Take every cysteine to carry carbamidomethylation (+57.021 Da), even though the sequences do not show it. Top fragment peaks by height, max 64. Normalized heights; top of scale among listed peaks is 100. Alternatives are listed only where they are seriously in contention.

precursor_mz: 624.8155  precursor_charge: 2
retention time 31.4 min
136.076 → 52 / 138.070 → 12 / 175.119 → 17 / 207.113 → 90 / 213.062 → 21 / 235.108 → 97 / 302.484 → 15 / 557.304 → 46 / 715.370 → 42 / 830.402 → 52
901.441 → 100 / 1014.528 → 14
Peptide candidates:
- AYIADGTPVADR (confidence 99%)
Mods: none
Precursor mass error: +1.5 ppm
Observed mass: 1247.616 Da
Fragment assignments: 901.441: y9 | 235.108: b2 | 207.113: a2 | 830.402: y8 | 136.076: Y immonium | 557.304: y5 | 715.370: y7 | 175.119: y1 | 1014.528: y10

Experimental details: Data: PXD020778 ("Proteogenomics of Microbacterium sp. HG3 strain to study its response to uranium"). The specimen is from Microbacterium sp. Recorded for this sample: strain: HG3. The peptides result from digestion with trypsin. Recorded on Q Exactive HF.